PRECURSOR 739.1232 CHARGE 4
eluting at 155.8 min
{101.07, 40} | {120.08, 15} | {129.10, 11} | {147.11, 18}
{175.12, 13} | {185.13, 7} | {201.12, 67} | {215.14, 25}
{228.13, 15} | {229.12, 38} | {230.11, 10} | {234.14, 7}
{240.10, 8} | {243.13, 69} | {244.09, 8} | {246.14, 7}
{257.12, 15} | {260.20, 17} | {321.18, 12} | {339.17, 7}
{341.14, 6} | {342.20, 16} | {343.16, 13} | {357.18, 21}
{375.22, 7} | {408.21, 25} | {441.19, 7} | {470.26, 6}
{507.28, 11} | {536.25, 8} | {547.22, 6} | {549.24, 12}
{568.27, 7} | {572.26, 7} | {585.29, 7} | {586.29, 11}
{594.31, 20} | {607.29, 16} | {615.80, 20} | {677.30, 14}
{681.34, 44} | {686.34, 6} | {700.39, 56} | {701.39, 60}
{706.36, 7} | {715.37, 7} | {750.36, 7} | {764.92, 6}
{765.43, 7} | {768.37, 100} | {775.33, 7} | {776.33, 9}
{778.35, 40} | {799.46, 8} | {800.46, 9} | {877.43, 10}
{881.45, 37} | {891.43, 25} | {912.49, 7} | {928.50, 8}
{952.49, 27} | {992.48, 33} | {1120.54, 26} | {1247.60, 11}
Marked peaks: y1 +K = 147.11, y2 +S = 234.14, y3 +S = 321.18, y4 +S = 408.21, y5 +V = 507.28, y6 +S = 594.31, y7 +S = 681.34, y8 +S = 768.37, y9 +L = 881.45, y10 +A = 952.49, b2 +IE = 243.13, b3 +V = 342.20, b4 +Q = 470.26, b5 +D = 585.29, b6 +T = 686.34, b14^2+ = 715.37, y1-H2O = 129.10, y8-H2O = 750.36, b14-H2O^2+ = 706.36, b18-H2O^2+ = 877.43, b20-NH3^2+ = 992.48, a2 = 215.14, AL internal = 185.13, LS internal = 201.12, VQ internal = 228.13, EV internal = 229.12, TQ internal = 230.11, QD internal = 244.09, EVQ-H2O internal = 339.17, VQD internal = 343.16, EVQ internal = 357.18, PSASTQ internal = 572.26, imm Q = 101.07
Interpretation: IEVQDTSGGTTALRPSASTQALSSSVSSSK via the M+1 peak
Reliability: probable, 90%
Modifications: none | Backbone bonds with an ion: 16 of 29 | Protein: DNA damage-binding protein 1 (DDB1, Q16531) | Residues: 740-769 | Organism: Homo sapiens

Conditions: Organism: Homo sapiens. Recorded for this sample: material: cell line; strain: TYKNUCP. Digestion was done with trypsin. Note that fragmentation was by HCD.